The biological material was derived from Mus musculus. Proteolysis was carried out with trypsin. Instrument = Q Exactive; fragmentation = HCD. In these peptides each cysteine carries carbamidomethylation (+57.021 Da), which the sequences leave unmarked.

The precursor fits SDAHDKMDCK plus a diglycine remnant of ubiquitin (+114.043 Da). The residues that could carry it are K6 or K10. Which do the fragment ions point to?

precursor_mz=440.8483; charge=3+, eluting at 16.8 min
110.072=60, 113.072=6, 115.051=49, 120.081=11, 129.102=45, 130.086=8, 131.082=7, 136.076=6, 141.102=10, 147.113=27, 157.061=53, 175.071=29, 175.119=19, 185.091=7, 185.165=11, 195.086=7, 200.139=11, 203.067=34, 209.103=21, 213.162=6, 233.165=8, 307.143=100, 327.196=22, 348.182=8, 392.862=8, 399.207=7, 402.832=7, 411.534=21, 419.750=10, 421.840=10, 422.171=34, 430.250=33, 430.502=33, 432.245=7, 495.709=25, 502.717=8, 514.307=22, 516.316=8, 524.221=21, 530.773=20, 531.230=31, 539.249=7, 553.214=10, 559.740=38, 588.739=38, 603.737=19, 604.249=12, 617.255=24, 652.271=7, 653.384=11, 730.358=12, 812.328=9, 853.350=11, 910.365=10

The residue carrying it is K6: SDAHDK[GG]MDCK. y1 at 147.113, y2 at 307.143 and y3 at 422.171 will fit K6 but will not fit K10.

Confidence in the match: 0.99
Annotation: 110.072 -> immonium H; 129.102 -> y1-H2O; 130.086 -> y1-NH3; 147.113 -> y1; 175.071 -> a2; 203.067 -> b2; 307.143 -> y2; 422.171 -> y3; 524.221 -> y7++; 553.214 -> y4; 559.740 -> y8++; 617.255 -> y9++